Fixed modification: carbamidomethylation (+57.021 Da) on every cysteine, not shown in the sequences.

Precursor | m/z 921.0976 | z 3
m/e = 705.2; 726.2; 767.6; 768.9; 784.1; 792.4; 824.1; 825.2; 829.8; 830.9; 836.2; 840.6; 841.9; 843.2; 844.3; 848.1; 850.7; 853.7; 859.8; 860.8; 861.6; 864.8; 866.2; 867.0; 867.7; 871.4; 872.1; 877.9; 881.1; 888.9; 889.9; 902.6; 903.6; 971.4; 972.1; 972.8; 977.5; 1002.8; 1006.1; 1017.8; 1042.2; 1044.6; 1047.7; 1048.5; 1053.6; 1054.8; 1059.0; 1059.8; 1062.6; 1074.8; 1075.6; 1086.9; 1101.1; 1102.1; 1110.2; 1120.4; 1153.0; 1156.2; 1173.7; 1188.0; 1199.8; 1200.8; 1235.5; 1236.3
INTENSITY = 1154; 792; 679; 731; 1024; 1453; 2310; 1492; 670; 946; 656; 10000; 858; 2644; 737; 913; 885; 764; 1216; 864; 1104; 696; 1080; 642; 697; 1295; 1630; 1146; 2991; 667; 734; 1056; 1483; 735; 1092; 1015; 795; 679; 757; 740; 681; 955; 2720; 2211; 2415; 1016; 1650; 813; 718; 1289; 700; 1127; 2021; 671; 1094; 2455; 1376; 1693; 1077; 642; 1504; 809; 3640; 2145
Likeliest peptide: YEASYDMSDVGKLEPVHNHGELSAI
Estimated confidence: firm, 99%
Chemical formula: C120H181N31O42S
Calculated monoisotopic mass: 2760.2701 Da
Mass error: +0.3 ppm
Share of listed intensity explained: 26%
Cleavages seen: 9 of 24
Species: Rattus norvegicus
Measured neutral mass: 2760.271 Da
Fragment ions: 840.6 -> y8, 977.5 -> y9 +H, 1173.7 -> y11 +PV, 850.7 -> y16++, 1074.8 -> y20++, 1156.2 -> y21++ +Y, 1199.8 -> y22++ +S, 1235.5 -> y23++ +A, 1062.6 -> b9, 1086.9 -> b19++

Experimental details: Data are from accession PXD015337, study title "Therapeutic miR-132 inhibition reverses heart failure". The sample is from Rattus norvegicus. Sample details: material: neonatal rat cardiomyocytes, membrane protein fraction. Digested with trypsin. The data come from Orbitrap Fusion Lumos. Fragment m/z values are accurate only to about 0.5.